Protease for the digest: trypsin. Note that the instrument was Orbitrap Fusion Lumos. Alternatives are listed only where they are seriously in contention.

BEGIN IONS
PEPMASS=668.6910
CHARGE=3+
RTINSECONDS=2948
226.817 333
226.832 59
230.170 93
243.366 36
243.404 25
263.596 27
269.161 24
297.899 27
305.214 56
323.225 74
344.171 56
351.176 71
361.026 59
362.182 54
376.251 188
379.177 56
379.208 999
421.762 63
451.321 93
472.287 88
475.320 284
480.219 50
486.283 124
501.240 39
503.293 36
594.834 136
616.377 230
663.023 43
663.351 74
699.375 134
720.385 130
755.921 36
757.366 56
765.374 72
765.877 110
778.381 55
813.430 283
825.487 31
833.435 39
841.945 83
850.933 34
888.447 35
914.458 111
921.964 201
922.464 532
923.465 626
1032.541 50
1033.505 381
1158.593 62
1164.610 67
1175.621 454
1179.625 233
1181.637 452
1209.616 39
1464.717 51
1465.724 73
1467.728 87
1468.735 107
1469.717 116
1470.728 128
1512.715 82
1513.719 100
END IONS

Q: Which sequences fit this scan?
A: (tmtpro)-AVPNREPGTGNIN(deam)GFR (99%)

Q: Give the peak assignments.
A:
  305.214 whole tag
  362.182 y3-NH3
  376.251 b1
  379.208 y3
  421.762 b5++
  475.320 b2
  486.283 b6++
  699.375 b11++
  755.921 b12++
  765.374 y14++
  765.877 y14++ M+1
  778.381 y7
  813.430 b13++
  825.487 b5-NH3
  833.435 b14-NH3++
  841.945 b14++
  1033.505 y10
  1512.715 y14-NH3
  1513.719 y14-NH3 M+1

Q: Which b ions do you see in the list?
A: b1, b2, b5, b6, b11, b12, b13 and b14.

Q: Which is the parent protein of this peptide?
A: General secretion pathway protein C (gspC, Q6MMM7), residues 223 to 238.

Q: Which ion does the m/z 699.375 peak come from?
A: The signal at m/z 699.375 corresponds to b11++, namely the first 11 residues (AVPNREPGTGN), charge 2+.

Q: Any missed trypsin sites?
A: 1 altogether: after R5.